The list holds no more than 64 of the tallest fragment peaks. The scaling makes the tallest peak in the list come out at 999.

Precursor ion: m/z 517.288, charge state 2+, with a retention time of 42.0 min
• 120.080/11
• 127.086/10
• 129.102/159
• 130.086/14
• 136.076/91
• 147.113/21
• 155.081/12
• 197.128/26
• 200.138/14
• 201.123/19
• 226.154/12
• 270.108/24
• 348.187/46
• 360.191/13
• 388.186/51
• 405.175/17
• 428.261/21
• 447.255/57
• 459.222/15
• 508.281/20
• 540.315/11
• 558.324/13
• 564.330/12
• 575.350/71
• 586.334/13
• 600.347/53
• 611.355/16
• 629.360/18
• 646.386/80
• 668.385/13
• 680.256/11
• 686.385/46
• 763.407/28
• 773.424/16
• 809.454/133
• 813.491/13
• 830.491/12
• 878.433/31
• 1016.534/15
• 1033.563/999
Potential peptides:
- [Gln->pyro-Glu]-QLYAKVSNK: 0.99
Modified residues: cyclisation to pyroglutamate on the N-terminus | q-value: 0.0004 | Protein match: Ubiquitin-associated and SH3 domain-containing protein A (UBASH3A, P57075) | Residues: 7-15 | Taxon: Homo sapiens | Stretches of unproven order: Q1-L2
Annotated peaks: 147.113 [y1], 348.187 [y3], 447.255 [y4], 575.350 [y5], 646.386 [y6], 809.454 [y7], 388.186 [b3], 459.222 [b4], 686.385 [b6], 773.424 [b7], 129.102 [y1-18], 130.086 [y1-17], 558.324 [y5-17], 629.360 [y6-17], 197.128 [a2], 360.191 [a3], 508.281 [precursor-18^2], 1033.563 [precursor], 136.076 [immonium Y]

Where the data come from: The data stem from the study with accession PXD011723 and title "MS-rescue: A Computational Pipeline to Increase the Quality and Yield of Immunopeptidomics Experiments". The origin of the sample is Homo sapiens. Protease treatment was omitted before the peptides were measured. Analysis was carried out on Orbitrap Fusion Lumos.